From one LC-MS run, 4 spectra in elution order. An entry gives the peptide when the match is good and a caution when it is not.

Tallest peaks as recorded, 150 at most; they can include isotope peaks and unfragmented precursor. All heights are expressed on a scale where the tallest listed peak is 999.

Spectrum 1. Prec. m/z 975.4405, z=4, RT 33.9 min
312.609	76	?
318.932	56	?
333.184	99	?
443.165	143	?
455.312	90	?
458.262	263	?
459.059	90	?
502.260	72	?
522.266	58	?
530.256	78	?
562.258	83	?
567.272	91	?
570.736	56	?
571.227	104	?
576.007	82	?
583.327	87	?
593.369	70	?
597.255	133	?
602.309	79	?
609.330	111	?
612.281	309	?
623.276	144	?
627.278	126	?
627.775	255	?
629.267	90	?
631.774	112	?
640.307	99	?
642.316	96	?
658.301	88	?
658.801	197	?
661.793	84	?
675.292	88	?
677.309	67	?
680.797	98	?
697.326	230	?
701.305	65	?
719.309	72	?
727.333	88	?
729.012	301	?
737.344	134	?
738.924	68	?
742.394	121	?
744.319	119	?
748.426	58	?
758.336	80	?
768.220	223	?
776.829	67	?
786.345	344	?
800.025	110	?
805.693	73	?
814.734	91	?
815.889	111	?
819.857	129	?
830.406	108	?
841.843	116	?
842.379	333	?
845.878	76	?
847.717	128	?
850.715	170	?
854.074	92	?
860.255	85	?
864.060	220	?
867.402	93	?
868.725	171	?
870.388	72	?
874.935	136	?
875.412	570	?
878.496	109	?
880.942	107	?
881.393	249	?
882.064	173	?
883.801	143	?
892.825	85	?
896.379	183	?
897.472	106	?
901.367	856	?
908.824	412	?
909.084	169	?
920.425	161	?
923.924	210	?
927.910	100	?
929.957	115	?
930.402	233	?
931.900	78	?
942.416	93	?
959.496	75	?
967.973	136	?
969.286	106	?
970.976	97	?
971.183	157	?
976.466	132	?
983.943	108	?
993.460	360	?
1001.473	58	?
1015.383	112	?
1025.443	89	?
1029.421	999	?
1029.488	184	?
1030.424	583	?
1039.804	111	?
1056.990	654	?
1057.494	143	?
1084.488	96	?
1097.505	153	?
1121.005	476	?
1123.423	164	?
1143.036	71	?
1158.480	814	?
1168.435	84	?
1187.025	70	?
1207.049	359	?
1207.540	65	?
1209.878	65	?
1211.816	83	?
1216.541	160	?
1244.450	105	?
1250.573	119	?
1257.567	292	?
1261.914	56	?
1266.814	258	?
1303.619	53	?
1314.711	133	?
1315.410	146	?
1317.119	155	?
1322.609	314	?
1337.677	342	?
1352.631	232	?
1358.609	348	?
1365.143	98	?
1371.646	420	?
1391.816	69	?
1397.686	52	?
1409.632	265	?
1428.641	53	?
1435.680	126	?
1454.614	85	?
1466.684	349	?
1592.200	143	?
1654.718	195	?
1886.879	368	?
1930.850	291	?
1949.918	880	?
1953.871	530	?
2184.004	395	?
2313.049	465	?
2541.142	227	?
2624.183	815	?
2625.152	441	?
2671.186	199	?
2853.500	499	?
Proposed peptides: unassigned

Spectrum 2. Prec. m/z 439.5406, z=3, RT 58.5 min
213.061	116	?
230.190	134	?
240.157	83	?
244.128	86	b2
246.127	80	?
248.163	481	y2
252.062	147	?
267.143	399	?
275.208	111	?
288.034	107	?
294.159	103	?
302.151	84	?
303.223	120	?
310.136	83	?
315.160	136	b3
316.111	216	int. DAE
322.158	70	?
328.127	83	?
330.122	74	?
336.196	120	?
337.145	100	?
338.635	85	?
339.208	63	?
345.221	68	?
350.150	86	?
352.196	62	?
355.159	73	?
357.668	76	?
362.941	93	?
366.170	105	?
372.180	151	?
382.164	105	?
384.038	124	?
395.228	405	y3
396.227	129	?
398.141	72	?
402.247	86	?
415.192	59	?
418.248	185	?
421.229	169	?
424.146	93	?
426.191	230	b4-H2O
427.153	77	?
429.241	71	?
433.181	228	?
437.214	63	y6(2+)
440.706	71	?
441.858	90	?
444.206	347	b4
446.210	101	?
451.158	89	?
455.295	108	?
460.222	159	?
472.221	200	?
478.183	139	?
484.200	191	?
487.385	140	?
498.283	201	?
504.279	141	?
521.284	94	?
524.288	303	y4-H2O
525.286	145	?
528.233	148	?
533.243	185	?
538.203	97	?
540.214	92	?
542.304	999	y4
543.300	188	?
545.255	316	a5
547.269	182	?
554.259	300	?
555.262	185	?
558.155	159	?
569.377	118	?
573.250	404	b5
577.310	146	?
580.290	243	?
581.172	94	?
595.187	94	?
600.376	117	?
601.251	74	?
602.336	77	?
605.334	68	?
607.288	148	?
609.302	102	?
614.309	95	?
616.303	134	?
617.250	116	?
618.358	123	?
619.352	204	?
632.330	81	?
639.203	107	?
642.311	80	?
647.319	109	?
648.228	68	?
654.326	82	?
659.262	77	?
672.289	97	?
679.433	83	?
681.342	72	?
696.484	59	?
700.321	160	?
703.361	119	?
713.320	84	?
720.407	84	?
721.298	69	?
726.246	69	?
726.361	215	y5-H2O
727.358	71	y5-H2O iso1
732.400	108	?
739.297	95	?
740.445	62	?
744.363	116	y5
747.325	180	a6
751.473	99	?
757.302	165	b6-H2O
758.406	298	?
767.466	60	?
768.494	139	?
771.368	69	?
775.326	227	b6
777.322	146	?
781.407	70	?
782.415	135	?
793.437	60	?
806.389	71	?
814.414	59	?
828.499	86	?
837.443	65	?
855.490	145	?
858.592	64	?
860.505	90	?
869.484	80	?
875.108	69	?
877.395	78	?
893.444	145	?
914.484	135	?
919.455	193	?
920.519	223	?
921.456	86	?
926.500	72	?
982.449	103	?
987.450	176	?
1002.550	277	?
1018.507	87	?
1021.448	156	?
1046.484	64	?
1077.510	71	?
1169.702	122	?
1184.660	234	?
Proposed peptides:
1. KDAEEW[Oxidation]FFTK [good]
PTMs: oxidation on W6; Calculated monoisotopic mass: 1315.6085 Da; Bonds covered: 7 of 9; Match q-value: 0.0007; Taxon: Homo sapiens

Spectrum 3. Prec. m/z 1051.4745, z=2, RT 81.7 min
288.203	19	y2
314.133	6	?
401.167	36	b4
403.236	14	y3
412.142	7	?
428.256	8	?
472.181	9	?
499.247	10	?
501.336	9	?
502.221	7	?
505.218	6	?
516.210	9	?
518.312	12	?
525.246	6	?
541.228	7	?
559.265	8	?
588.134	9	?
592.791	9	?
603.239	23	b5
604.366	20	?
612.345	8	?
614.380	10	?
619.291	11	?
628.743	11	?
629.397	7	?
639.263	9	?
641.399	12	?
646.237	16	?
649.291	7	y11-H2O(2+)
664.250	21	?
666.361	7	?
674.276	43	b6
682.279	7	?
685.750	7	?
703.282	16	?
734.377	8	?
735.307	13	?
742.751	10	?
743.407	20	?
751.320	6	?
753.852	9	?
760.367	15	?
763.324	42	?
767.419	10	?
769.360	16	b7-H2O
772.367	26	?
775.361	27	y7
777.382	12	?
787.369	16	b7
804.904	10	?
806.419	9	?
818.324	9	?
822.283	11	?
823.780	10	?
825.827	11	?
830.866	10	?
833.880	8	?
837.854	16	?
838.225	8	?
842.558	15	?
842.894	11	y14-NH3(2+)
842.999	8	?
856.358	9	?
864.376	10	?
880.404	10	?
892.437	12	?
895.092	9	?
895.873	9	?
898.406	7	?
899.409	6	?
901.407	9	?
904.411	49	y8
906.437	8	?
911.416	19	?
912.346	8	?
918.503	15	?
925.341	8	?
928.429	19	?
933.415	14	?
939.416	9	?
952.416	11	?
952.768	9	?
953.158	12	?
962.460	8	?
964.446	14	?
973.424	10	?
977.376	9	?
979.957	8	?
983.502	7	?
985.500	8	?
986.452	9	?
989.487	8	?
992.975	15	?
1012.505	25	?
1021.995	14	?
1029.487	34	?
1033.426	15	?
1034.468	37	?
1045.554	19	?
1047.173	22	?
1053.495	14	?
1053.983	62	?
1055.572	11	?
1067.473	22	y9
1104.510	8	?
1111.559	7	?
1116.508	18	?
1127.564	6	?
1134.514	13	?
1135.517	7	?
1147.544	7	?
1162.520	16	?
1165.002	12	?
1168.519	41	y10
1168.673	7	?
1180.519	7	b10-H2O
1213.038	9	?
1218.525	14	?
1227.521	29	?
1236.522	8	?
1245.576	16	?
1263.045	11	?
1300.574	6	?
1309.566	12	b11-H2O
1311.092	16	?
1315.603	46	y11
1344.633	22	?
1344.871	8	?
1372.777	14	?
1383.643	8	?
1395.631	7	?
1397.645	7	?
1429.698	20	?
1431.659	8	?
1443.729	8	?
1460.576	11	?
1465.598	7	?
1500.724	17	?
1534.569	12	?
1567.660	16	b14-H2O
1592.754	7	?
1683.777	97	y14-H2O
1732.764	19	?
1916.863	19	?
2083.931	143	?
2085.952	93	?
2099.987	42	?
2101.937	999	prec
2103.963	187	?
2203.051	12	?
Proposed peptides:
1. SPTDW[Oxidation]ALFTYEGNSNDIR [fair]

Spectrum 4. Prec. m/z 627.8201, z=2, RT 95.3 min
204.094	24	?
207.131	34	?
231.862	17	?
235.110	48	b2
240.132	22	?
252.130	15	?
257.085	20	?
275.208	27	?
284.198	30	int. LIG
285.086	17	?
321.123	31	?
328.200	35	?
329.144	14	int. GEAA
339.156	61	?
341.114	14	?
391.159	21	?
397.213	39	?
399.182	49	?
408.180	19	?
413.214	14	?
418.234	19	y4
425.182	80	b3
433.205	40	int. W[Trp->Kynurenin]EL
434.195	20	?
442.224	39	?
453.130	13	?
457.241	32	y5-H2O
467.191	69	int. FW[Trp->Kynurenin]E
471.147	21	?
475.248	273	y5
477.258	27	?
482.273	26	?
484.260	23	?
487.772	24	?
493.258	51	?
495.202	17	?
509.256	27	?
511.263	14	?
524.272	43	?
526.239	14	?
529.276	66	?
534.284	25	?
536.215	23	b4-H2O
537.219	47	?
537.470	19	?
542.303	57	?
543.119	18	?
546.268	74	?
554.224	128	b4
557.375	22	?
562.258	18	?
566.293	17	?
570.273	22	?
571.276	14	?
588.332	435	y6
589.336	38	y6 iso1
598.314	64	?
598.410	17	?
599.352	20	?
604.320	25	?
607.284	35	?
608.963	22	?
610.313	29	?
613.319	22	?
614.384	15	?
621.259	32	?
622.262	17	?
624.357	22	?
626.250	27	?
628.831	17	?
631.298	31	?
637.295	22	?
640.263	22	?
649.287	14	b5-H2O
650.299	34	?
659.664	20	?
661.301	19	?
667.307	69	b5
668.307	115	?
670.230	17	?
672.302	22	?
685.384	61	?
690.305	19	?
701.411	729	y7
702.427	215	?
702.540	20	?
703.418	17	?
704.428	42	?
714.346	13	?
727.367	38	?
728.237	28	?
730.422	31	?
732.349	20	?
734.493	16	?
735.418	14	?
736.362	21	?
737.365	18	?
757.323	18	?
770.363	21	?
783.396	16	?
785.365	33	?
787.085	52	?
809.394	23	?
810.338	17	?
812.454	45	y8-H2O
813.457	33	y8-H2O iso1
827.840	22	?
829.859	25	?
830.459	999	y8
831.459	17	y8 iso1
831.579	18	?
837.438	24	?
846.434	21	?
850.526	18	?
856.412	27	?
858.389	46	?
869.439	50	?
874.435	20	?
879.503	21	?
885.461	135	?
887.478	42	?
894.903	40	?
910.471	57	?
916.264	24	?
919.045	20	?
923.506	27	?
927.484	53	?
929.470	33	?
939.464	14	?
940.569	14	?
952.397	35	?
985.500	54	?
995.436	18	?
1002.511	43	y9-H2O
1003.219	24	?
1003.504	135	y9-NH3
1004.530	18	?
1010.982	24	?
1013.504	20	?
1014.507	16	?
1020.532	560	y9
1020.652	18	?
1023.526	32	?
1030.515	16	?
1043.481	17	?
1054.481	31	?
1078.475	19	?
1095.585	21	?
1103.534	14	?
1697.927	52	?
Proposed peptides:
1. SFW[Trp->Kynurenin]ELIGEAAK [good]
PTMs: oxidation to kynurenine on W3; Calculated monoisotopic mass: 1253.6292 Da; Bonds covered: 6 of 10; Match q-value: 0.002; Taxon: Homo sapiens

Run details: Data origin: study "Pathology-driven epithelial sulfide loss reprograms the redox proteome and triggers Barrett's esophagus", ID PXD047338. Sample origin: Homo sapiens. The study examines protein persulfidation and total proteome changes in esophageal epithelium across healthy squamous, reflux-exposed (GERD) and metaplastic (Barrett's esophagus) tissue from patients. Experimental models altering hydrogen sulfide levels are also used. Experimental condition: material: esophageal biopsy. The proteins had been digested by trypsin. Data acquired on timsTOF Pro 2.